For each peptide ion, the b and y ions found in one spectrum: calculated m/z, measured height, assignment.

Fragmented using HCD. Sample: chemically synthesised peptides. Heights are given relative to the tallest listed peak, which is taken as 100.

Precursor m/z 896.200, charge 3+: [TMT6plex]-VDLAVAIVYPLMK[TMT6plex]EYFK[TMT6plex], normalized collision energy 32
329.239 35 b1
376.276 48 y1
444.266 71 b2
523.344 21 y2
557.350 47 b3
586.858 10 y5++
628.387 70 b4
652.378 8 y6++
686.407 25 y3
727.455 66 b5
757.446 83 y8++
798.492 100 b6
815.450 24 y4
838.978 49 y9++
888.512 25 y10++
911.576 67 b7
936.575 7 b13++
945.054 18 y11++
980.573 29 y12++
1001.097 15 b14++
1010.645 51 b8
1030.107 19 y13++
1065.625 13 y14++
1082.628 6 b15++
1122.167 14 y15++
1156.162 7 b16++
1172.708 19 y5
1173.708 33 b9
1179.681 15 y16++
1303.748 15 y6
1416.833 12 y7
1513.885 71 y8
1514.885 34 b12
1676.949 26 y9
1776.017 12 y10

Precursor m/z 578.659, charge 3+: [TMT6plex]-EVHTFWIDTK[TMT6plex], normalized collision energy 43
298.174 99 b3++
348.698 75 b4++
359.213 58 b1
376.276 39 y1
422.232 8 b5++
458.281 100 b2
477.323 94 y2
515.271 1 b6++
571.813 1 b7++
592.350 77 y3
595.340 36 b3
696.388 14 b4
705.434 32 y4
843.456 5 b5
891.514 10 y5
1038.582 2 y6

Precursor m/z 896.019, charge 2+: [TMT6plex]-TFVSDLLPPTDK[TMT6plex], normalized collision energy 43
331.218 33 b1
376.276 54 y1
478.286 32 b2
491.303 9 y2
577.355 17 b3
592.350 6 y3
664.387 7 b4
689.403 25 y4
779.414 100 b5
786.456 55 y5
892.498 22 b6
899.540 3 y6
1005.582 7 b7

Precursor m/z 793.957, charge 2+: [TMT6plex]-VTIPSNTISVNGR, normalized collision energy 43
175.119 19 y1
232.140 9 y2
329.239 66 b1
346.183 8 y3
430.286 100 b2
445.252 5 y4
532.284 11 y5
543.370 44 b3
645.368 6 y6
727.455 5 b5
746.416 4 y7
841.498 8 b6
860.458 3 y8
942.546 5 b7
947.490 4 y9
1044.543 37 y10
1142.662 1 b9
1157.627 5 y11
1258.675 12 y12

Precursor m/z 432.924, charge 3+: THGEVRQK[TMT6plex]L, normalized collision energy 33
239.114 17 b2
425.178 1 b4
436.798 22 y5++
489.360 3 y2
501.319 5 y6++
529.830 100 y7++
598.359 7 y8++
617.418 4 y3

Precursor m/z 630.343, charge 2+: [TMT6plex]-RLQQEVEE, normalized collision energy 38
148.060 13 y1
277.103 7 y2
378.240 13 b4++
442.761 100 b5++
492.295 34 b6++
499.355 6 b2
556.817 50 b7++
627.414 7 b3
755.473 5 b4
884.515 19 b5
983.584 10 b6

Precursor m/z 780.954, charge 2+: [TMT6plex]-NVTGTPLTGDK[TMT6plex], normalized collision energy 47
344.213 100 b1
376.276 55 y1
443.282 32 b2
491.303 5 y2
544.329 21 b3
548.324 14 y3
601.351 23 b4
649.372 18 y4
702.398 21 b5
762.456 3 y5
859.509 17 y6
1017.578 2 y8
1118.625 2 y9

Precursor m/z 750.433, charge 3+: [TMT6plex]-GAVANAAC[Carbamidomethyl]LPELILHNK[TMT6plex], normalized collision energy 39
287.192 3 b1
314.192 38 y3++
358.229 13 b2
370.734 12 y4++
376.276 51 y1
457.297 34 b3
490.319 100 y2
528.334 28 b4
548.340 2 y7++
596.866 20 y8++
627.378 96 y3
642.377 64 b5
653.408 2 y9++
713.414 50 b6
740.462 62 y4
784.451 74 b7
944.482 59 b8
1057.566 40 b9
1095.672 5 y7
1192.725 35 y8
1283.661 7 b11
1305.809 2 y9
1396.746 4 b12
1509.830 1 b13

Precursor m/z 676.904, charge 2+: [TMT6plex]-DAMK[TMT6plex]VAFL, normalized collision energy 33
279.170 4 y2
345.197 20 b1
416.234 7 b2
452.770 23 b4++
502.304 46 b5++
537.823 100 b6++
547.275 6 b3
611.357 71 b7++
806.534 3 y5
904.533 1 b4
937.574 2 y6
1008.611 6 y7

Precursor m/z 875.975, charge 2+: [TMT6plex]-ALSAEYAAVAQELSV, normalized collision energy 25
205.118 7 y2
318.202 6 y3
447.245 4 y4
575.304 7 y5
646.341 12 y6
701.403 9 b5
864.466 16 b6
935.504 25 b7
1006.541 67 b8
1105.609 100 b9
1176.646 51 b10
1304.705 12 b11
1433.747 9 b12